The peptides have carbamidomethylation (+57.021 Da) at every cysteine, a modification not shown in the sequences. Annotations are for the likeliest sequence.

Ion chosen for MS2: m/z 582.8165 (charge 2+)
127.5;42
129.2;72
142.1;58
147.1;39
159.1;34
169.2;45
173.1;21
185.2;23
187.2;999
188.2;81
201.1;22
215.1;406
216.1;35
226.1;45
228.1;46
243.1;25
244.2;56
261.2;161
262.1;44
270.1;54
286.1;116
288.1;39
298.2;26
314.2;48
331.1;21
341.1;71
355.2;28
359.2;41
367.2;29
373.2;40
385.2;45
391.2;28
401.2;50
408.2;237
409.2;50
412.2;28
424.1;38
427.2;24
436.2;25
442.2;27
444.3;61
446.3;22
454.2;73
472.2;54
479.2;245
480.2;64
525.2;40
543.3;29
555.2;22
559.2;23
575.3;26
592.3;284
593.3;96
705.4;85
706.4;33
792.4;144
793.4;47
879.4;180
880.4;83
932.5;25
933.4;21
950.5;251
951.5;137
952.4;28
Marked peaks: 147.1 y1, 261.2 y2, 408.2 y3, 479.2 y4, 592.3 y5, 705.4 y6, 792.4 y7, 879.4 y8, 950.5 y9, 215.1 b2, 286.1 b3, 373.2 b4, 243.1 y2-H2O, 244.2 y2-NH3, 391.2 y3-NH3, 575.3 y5-NH3, 932.5 y9-H2O, 355.2 b4-H2O, 442.2 b5-H2O, 555.2 b6-H2O, 187.2 a2, 409.2 y3+i, 480.2 y4+i, 593.3 y5+i, 706.4 y6+i, 793.4 y7+i, 880.4 y8+i, 951.5 y9+i
Peptide call: DVASSILAFNK (very high, 99%)
Modifications: none
Precursor error: -0.2 ppm
Explained intensity: 73%
Backbone bonds with an ion: 9 of 10
Precursor neutral mass: 1163.618 Da
Residues whose order the peaks leave open: D1-V2

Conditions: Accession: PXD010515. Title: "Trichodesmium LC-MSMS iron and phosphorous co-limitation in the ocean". The sample derives from Trichodesmium erythraeum IMS101. Sample conditions: strain: IMS101. The digest was prepared with trypsin. Run on Orbitrap Fusion. Fragments were measured at unit resolution, so match them within 0.5 m/z.